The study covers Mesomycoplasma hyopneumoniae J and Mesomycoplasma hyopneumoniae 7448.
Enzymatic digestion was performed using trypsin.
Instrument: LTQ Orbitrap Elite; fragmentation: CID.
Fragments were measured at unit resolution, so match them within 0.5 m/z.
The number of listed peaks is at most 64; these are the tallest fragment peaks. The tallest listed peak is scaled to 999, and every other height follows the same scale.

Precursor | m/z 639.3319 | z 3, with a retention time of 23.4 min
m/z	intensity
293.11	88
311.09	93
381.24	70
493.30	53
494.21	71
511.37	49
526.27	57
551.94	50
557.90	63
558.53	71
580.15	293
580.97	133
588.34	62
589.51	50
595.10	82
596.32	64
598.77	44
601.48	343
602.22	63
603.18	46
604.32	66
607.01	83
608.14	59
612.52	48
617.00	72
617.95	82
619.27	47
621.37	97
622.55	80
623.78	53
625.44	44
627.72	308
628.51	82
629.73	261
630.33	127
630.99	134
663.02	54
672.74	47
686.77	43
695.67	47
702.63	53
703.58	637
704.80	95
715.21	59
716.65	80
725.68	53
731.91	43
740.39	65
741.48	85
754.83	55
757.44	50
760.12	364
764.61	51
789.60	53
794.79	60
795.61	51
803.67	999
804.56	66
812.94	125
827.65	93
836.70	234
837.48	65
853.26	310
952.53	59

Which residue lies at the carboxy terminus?
E, that is, glutamate.

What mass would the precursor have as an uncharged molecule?
1914.974 Da, found by subtracting 1.00728 from the m/z and multiplying the difference by 3.

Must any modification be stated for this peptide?
No, nothing to report.

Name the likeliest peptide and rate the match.
NPVSLFVPNSDKEVKNE 99%

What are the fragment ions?
* 293.11 = b3-H2O
* 311.09 = b3
* 493.30 = b5-H2O
* 511.37 = b5
* 580.15 = y10²⁺
* 601.48 = y16³⁺
* 629.73 = y11²⁺
* 703.58 = y12²⁺
* 740.39 = b7-NH3
* 757.44 = b7
* 760.12 = y13²⁺
* 803.67 = y14²⁺
* 853.26 = y15²⁺

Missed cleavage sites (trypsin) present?
Total missed: 2 (after K12 and K15).

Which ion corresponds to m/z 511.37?
For m/z 511.37, the assignment is b5: the first 5 residues (NPVSL), charge 1+.

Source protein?
Large ribosomal subunit protein uL3 (rplC, Q4AAE0, Mesomycoplasma hyopneumoniae), residues 214 to 230.